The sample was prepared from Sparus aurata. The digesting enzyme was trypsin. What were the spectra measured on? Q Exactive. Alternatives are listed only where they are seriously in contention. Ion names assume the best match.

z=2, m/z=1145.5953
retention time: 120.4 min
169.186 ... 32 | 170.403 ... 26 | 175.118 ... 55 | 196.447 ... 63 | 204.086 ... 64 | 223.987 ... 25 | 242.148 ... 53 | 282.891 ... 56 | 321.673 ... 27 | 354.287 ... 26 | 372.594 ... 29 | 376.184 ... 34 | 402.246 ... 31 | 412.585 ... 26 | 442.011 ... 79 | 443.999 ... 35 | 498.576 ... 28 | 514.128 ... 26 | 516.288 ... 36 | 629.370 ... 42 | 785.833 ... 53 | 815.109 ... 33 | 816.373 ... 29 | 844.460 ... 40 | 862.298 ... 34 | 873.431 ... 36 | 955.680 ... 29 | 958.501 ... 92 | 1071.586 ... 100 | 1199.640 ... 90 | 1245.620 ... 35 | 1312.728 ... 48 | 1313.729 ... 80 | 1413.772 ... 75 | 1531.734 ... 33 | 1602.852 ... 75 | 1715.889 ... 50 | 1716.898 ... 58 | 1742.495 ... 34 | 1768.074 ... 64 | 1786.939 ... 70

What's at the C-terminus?
The residue is arginine (R).

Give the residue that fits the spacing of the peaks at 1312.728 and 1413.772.
Observed 101.044, residue mass 101.048, matched to threonine (T).

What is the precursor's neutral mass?
Computed: 2289.176 Da. Method: (m/z − 1.00728) × 2.

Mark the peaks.
y(1) at 175.118, b(3) at 376.184, y(3) at 402.246, y(4) at 516.288, y(5) at 629.370, y(7) at 844.460, y(8) at 958.501, y(9) at 1071.586, y(10) at 1199.640, y(11) at 1312.728, y(12) at 1413.772, y(15) at 1715.889, y(15) iso1 at 1716.898, y(16) at 1786.939

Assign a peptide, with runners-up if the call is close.
FDIQANSTTLQLNSQLNNIR
Conf.: firm, 99%
Not ruled out: none close

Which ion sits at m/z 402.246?
m/z 402.246 is y(3): the last 3 residues (NIR), charge 1+.

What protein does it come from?
Multivesicular body subunit 12A (mvb12a, A0A671WEV6), residues 276 to 295.